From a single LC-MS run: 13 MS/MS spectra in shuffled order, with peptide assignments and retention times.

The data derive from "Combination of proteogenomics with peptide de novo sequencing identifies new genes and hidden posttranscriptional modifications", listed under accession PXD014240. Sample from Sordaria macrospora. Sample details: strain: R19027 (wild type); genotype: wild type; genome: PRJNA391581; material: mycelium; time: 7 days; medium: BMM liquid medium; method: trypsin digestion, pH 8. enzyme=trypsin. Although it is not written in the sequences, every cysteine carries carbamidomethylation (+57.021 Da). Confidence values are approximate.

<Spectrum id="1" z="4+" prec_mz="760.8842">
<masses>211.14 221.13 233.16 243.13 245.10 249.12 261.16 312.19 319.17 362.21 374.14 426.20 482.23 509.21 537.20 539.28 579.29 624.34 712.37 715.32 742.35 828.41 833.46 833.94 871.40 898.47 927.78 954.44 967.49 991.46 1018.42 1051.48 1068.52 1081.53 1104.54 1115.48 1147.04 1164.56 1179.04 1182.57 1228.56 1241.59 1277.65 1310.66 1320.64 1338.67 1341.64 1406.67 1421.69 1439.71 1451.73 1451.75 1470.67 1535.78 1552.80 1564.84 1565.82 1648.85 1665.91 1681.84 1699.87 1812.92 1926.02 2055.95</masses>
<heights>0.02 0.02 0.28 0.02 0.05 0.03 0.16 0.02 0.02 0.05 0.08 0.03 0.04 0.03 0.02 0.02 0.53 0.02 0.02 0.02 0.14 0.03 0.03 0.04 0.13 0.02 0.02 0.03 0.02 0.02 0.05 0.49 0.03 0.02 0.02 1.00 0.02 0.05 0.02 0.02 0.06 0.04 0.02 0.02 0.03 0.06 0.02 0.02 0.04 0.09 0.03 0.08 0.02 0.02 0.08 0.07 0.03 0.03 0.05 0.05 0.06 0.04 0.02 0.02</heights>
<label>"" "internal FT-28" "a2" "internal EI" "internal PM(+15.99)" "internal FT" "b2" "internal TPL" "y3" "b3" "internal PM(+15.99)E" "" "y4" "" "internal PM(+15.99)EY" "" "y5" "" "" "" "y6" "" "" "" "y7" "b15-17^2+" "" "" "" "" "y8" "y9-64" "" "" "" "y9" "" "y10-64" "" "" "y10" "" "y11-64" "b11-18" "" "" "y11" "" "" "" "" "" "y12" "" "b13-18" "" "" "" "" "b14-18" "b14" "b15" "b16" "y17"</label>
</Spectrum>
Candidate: IFTPLLHYLDDNKEIIPM(+15.99)EYPYGSR [firm]
Recorded at 79.7 min

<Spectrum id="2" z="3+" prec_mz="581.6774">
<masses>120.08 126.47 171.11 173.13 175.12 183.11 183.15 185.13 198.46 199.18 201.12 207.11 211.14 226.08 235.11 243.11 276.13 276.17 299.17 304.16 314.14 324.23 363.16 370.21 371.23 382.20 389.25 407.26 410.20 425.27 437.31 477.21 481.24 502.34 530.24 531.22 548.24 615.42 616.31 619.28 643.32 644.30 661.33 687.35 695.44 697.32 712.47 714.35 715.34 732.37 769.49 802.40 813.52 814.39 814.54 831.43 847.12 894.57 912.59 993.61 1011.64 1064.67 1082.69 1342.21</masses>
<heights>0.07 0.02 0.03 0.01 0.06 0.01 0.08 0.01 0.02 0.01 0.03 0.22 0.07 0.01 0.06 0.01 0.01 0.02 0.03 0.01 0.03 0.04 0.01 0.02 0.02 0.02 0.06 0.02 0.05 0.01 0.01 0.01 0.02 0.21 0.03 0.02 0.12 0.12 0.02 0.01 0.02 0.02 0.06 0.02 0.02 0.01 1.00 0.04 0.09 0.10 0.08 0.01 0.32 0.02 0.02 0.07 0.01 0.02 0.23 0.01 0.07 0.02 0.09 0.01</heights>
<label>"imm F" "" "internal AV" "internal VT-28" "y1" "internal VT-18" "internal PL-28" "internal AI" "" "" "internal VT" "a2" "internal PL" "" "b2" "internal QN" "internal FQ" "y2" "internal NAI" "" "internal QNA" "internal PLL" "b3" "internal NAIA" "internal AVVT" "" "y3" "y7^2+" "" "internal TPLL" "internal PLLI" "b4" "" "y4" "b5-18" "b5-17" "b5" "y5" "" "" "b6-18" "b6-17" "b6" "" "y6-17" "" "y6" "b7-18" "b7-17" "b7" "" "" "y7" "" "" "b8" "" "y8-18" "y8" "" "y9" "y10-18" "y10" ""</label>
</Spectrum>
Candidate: SFQNAIAVVTPLLITR [firm]
Recorded at 92.1 min

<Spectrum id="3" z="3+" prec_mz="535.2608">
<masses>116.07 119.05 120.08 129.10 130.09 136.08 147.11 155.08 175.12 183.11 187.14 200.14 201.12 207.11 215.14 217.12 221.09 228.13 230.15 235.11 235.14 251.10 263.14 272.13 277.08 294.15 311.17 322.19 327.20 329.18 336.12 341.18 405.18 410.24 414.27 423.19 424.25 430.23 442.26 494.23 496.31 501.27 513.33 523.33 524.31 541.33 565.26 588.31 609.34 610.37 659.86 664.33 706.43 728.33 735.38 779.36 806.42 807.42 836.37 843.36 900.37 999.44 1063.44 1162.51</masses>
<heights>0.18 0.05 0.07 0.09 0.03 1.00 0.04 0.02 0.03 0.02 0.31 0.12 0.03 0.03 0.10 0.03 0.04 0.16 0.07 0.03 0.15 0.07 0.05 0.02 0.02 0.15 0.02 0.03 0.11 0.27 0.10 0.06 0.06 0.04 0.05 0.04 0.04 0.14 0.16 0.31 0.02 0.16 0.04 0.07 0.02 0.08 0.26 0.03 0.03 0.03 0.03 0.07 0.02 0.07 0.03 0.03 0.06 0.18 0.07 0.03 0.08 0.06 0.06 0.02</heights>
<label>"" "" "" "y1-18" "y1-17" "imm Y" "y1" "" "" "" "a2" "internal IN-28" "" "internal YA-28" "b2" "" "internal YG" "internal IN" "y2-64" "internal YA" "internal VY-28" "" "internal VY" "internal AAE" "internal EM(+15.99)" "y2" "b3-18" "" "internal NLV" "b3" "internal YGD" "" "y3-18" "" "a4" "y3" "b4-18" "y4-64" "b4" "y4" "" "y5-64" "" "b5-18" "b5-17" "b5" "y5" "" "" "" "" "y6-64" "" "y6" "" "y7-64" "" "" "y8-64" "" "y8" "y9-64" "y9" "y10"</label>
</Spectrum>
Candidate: TINLVYGDYAAEM(+15.99)K [firm]
Recorded at 52.7 min

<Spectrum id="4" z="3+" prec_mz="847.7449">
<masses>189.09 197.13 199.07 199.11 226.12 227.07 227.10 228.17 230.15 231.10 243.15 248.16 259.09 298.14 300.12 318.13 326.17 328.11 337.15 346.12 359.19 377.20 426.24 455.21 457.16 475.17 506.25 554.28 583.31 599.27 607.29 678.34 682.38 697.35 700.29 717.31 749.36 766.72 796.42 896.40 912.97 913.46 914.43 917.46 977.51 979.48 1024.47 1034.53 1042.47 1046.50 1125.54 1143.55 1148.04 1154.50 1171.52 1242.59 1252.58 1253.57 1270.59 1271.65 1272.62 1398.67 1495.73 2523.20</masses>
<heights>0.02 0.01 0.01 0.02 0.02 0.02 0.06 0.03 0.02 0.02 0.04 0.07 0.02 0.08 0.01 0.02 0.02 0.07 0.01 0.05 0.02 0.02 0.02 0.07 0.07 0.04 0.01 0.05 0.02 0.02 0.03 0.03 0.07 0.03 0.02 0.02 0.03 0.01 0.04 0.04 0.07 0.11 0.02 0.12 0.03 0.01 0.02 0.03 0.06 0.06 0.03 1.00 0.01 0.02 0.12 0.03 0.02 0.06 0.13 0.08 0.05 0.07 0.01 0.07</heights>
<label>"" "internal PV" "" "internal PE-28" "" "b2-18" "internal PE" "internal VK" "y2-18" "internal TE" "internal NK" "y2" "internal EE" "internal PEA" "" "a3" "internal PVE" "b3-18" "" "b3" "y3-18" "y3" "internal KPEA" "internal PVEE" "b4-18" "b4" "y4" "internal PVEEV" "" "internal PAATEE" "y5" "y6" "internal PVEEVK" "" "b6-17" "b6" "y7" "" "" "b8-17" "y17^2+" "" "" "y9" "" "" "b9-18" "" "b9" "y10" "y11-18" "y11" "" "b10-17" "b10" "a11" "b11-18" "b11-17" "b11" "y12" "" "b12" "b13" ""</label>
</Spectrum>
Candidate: (+42.01)-SDTENKPVEEVKPEAPAATEETK [firm]
Recorded at 31.4 min

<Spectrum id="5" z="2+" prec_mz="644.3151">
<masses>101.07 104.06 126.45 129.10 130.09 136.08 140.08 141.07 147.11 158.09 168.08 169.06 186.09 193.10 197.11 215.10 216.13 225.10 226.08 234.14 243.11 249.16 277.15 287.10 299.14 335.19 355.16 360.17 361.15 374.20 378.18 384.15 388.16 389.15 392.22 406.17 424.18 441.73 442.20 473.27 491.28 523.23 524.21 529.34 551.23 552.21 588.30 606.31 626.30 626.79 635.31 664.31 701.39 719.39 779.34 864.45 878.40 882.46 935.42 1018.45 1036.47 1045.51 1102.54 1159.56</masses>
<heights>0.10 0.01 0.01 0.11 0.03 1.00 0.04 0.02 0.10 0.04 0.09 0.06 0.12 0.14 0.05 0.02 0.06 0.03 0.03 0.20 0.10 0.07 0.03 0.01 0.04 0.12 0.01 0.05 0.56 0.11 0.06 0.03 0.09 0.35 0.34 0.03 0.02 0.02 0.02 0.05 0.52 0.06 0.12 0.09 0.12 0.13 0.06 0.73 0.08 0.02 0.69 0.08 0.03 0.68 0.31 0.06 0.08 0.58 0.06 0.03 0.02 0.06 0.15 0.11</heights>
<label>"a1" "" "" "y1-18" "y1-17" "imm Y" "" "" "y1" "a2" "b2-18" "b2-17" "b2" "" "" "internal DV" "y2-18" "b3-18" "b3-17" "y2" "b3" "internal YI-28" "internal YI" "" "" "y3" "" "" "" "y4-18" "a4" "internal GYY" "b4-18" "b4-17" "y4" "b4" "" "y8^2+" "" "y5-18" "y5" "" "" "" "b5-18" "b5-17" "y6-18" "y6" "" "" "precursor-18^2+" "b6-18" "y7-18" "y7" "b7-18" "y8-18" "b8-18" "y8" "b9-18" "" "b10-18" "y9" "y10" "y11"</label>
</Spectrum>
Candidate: QGGYYIDVGTSK [firm]
Recorded at 35.5 min

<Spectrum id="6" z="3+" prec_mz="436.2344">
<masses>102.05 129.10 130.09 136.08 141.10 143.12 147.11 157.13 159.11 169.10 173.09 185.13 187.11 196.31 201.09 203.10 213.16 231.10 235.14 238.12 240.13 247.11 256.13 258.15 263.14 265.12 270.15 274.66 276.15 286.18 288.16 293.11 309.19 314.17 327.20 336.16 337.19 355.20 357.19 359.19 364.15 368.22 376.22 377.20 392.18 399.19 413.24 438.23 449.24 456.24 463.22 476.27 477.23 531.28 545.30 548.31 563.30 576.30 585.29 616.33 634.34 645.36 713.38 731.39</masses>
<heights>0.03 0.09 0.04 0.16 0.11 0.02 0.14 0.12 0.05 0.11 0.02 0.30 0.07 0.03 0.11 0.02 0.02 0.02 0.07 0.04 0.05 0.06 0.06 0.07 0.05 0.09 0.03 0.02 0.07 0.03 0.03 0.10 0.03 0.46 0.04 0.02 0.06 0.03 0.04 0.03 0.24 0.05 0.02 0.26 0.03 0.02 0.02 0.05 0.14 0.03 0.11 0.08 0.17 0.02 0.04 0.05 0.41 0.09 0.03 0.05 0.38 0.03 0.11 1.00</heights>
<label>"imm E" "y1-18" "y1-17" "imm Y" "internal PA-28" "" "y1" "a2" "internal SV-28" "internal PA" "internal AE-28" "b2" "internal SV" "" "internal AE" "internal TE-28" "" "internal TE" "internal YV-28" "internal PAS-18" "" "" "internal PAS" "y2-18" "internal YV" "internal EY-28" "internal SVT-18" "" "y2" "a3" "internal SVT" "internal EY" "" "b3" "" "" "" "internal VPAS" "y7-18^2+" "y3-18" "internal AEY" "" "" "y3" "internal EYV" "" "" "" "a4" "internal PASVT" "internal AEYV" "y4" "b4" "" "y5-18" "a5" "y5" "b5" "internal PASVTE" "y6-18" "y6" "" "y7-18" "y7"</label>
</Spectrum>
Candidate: IAEYVPASVTEK [firm]
Recorded at 36.8 min

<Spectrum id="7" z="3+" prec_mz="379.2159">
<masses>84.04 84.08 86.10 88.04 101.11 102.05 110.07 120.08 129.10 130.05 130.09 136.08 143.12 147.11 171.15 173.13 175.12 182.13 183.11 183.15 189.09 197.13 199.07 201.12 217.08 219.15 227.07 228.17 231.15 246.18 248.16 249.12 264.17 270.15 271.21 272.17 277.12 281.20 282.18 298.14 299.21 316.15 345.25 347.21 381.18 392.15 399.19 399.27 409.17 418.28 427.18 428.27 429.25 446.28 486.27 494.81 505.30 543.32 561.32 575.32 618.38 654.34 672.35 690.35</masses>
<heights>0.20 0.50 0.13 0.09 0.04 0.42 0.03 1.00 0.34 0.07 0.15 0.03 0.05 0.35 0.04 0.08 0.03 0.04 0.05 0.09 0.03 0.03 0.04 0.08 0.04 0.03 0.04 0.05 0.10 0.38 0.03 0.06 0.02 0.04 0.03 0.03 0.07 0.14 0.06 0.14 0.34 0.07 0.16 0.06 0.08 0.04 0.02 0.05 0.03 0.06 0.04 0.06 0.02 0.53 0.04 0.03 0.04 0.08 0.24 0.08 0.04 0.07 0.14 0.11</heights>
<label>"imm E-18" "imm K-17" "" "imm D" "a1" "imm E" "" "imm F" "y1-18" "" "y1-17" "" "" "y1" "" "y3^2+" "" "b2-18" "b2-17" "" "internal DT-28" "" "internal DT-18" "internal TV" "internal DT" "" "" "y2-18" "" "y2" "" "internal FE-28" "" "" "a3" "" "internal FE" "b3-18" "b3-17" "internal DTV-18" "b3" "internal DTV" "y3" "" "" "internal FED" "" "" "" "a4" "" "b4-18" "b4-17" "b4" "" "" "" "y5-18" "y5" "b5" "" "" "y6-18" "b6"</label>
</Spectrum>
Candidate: KAVFEDTVVK [firm]
Recorded at 21.3 min

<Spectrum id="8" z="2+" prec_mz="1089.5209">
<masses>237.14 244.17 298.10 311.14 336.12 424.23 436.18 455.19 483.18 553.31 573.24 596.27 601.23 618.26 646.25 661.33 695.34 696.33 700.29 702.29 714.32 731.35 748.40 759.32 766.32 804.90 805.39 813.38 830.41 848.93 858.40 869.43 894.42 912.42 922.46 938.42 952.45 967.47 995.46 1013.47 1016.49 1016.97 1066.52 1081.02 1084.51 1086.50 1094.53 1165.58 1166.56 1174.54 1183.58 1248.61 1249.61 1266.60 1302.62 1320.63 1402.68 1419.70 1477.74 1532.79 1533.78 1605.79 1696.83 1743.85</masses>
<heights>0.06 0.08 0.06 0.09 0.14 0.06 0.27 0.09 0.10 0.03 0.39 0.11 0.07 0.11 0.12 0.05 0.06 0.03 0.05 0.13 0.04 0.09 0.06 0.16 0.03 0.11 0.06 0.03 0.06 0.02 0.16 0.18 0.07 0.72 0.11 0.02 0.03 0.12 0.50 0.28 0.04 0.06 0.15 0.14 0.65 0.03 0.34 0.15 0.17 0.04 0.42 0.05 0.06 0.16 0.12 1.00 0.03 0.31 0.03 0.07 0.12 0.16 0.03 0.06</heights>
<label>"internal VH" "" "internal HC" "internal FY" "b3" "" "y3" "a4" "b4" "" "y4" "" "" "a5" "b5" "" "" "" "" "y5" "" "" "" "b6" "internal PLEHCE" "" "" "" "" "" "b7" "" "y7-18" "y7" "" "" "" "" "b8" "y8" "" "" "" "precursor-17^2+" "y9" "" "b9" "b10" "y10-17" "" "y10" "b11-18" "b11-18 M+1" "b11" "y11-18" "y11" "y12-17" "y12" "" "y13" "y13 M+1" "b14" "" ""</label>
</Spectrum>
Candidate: YGDFYLVHVATPLEHCEK [firm]
Recorded at 55.4 min

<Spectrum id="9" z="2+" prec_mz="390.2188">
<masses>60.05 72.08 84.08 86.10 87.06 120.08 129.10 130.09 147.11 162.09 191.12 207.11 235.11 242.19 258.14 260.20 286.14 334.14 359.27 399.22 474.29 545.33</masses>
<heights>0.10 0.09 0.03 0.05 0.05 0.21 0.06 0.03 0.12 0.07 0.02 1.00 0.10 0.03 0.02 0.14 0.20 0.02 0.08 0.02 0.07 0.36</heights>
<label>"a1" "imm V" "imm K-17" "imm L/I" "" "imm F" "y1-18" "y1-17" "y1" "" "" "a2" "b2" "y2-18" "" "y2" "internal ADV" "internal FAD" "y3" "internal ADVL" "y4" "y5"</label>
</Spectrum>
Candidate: SFADVLK [firm]
Recorded at 39.0 min

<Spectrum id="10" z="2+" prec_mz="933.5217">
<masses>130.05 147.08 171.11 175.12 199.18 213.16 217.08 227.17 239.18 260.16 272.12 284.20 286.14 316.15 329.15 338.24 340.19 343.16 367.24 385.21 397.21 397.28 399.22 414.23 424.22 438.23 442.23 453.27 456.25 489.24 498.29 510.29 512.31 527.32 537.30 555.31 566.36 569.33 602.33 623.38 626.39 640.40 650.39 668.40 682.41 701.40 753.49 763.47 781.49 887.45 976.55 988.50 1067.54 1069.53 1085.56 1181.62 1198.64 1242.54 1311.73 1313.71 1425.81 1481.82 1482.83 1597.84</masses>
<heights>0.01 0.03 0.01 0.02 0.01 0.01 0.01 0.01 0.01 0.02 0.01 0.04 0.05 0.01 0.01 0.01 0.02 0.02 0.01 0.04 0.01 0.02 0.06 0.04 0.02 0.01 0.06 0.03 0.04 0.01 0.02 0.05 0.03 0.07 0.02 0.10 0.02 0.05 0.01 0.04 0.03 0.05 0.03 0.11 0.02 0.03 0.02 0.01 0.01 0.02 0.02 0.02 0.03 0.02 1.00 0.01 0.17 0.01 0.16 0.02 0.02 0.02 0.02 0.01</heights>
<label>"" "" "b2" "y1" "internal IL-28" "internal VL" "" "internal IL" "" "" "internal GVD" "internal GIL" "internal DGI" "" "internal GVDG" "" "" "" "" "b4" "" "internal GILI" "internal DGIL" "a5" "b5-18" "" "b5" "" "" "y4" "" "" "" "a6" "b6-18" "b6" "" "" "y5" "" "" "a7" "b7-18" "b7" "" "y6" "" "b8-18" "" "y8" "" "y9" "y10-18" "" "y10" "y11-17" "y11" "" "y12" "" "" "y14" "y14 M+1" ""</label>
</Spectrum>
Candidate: IGVDGILIPTGEVLANER [firm]
Recorded at 83.6 min

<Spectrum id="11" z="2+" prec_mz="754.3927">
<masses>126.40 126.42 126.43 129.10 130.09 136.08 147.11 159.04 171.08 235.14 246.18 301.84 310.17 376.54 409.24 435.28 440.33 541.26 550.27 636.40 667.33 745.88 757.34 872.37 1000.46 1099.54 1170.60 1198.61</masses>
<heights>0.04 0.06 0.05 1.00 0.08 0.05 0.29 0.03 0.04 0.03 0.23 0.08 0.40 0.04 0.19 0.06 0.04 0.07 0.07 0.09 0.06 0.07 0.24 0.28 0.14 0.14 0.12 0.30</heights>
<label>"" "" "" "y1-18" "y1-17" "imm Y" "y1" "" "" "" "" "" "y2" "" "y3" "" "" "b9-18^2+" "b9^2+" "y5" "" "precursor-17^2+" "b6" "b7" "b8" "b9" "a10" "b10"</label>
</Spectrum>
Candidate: EIRQDDDKVVYK [firm]
Recorded at 8.8 min

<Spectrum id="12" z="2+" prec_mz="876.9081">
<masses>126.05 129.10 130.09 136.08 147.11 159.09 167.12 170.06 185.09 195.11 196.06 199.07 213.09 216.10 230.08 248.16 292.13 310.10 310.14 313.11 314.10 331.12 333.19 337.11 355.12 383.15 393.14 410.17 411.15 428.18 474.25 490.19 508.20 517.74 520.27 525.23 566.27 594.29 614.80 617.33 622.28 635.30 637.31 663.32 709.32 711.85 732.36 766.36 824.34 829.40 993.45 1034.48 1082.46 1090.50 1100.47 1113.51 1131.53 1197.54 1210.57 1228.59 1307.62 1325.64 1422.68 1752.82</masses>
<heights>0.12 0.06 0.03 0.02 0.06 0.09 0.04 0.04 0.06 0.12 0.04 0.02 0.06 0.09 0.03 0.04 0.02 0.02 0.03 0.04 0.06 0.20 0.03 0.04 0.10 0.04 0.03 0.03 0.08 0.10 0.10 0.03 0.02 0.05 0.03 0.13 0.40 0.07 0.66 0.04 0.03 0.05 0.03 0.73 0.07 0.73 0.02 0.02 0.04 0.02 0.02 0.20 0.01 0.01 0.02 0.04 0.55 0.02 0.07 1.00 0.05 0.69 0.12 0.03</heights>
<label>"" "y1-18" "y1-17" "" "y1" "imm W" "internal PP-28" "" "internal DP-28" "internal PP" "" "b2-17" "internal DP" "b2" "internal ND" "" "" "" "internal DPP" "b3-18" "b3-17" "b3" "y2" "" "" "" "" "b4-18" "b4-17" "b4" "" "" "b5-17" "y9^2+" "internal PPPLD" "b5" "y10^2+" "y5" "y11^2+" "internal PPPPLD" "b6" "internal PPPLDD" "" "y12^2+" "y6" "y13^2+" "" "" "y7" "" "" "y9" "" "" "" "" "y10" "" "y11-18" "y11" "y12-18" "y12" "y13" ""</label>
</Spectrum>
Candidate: TNDPPPPPLDDSSSWK [firm]
Recorded at 46.2 min

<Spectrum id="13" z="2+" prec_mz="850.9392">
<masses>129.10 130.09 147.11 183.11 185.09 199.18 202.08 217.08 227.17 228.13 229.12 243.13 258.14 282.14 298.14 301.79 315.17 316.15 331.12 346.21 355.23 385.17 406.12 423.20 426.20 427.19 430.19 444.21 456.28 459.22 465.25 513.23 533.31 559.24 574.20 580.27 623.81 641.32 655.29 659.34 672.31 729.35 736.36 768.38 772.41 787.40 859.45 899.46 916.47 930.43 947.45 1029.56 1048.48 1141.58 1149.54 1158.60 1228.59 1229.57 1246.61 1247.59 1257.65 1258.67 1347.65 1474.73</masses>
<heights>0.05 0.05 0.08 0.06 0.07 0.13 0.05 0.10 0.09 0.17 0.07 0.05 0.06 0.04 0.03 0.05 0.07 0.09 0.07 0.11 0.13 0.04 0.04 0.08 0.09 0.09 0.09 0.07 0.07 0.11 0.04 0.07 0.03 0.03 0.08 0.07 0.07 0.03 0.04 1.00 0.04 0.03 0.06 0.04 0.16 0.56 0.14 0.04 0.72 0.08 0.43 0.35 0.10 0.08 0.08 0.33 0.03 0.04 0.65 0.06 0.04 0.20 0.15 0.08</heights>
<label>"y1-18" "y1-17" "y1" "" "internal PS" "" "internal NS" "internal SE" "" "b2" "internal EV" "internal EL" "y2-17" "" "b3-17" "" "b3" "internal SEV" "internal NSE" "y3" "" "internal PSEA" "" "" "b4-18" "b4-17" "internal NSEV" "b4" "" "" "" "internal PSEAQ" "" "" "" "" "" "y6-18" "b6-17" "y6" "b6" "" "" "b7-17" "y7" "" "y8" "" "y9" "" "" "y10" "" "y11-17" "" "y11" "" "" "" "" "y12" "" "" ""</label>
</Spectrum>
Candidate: LNSEVELGSLPSEAQK [firm]
Probably mixed in: ILQTPTTPNGVDFNGK/2 at m/z 851.44, with b2 = 227.17, b3 = 355.23, b4 = 456.28, y4 = 465.25, y5 = 580.27, y7 = 736.36, y9 = 947.45, y12 = 1246.61, y13 = 1347.65
Recorded at 48.2 min